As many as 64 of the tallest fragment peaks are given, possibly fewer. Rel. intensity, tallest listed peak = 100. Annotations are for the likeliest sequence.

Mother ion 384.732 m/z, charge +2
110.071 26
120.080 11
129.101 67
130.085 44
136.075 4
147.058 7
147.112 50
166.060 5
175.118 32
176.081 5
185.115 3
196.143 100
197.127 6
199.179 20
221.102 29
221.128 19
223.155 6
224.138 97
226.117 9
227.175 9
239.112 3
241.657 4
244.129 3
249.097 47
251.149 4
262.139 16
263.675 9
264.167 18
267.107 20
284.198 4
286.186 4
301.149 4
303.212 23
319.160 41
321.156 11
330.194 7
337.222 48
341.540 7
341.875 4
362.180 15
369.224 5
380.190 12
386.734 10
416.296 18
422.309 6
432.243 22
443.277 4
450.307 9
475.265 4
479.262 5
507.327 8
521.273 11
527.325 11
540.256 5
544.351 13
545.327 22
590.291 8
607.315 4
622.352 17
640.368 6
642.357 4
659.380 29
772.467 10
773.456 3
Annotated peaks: y1 +K 147.112, y2 +D 262.139, y6 640.368, b5 507.327, b6 +D 622.352, y1-H2O 129.101, y1-NH3 130.085, y2-H2O 244.129, b4-NH3++ 197.127
Suggested sequence: KIPAPDK
Conf.: 70%
Other contenders: none of these (confidence 30%)
Looks chimeric with: EHLLDQLKR (3+), giving y1 175.118, b2 267.107, y2 303.212, b3 380.190, y3 416.296, y4 544.351, y5 659.380, y6 772.467

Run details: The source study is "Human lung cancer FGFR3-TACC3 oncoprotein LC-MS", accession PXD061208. This one is from Homo sapiens. Digestion enzyme: trypsin. Mass spectrometer: Orbitrap Exploris 480. Fragmentation method: HCD.